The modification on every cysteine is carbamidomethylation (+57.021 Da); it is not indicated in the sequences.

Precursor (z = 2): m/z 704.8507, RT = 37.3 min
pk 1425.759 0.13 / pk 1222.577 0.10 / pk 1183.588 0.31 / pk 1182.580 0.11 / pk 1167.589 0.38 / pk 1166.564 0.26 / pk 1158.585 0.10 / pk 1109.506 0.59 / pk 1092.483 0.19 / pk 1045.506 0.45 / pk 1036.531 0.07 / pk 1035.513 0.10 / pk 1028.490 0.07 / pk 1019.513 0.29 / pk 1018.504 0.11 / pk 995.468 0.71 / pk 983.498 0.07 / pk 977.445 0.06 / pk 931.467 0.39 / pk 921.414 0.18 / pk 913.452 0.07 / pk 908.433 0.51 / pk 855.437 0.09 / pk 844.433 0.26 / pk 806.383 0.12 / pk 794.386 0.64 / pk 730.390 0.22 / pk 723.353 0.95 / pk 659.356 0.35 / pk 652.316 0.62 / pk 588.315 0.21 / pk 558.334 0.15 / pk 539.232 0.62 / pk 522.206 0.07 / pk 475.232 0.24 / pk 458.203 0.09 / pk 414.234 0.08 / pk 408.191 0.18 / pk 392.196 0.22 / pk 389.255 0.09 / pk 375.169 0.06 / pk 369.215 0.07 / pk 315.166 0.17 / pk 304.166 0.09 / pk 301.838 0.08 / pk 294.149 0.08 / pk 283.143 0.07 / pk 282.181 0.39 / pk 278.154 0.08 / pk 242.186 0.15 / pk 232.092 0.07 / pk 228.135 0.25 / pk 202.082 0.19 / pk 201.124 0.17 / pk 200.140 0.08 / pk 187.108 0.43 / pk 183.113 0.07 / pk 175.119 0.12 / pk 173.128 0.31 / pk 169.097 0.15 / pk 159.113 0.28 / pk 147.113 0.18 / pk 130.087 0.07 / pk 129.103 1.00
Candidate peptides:
1. VSLNSNAALM[+15.9949]NMK 60%
2. VSLNSNAALMNM[+15.9949]K 40%
Organism: Sordaria macrospora
What each peak is, assuming the first: [(129.103, "y_1-H2O"), (723.353, "y_6"), (995.468, "y_9"), (794.386, "y_7"), (652.316, "y_5"), (539.232, "y_4"), (1109.506, "y_10"), (908.433, "y_8"), (1045.506, "y_10-CH4SO"), (187.108, "b_2"), (282.181, "b_3-H2O"), (931.467, "y_9-CH4SO"), (659.356, "y_6-CH4SO"), (173.128, "int(SL-CO)"), (159.113, "a_2"), (844.433, "y_8-CH4SO"), (228.135, "int(LN)"), (475.232, "y_4-CH4SO"), (730.390, "y_7-CH4SO"), (392.196, "y_3"), (588.315, "y_5-CH4SO"), (1092.483, "y_10-NH3"), (202.082, "int(NS)"), (147.113, "y_1"), (315.166, "int(SLN)"), (201.124, "int(SL)"), (169.097, "b_2-H2O"), (278.154, "y_2"), (200.140, "int(LN-CO)"), (414.234, "b_4"), (130.087, "y_1-NH3"), (183.113, "int(SL-H2O)"), (522.206, "y_4-NH3"), (375.169, "y_3-NH3"), (977.445, "y_9-H2O")]

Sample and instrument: Species sampled: Sordaria macrospora. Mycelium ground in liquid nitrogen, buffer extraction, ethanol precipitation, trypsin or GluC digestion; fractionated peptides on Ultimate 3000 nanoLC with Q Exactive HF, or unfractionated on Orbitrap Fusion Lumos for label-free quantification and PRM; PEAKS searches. Recorded for this sample: strain: R19027 (wild type); genotype: wild type; genome: PRJNA391581; material: mycelium; time: 7 days; medium: BMM liquid medium; method: trypsin digestion, pH 8. Cleaved with trypsin.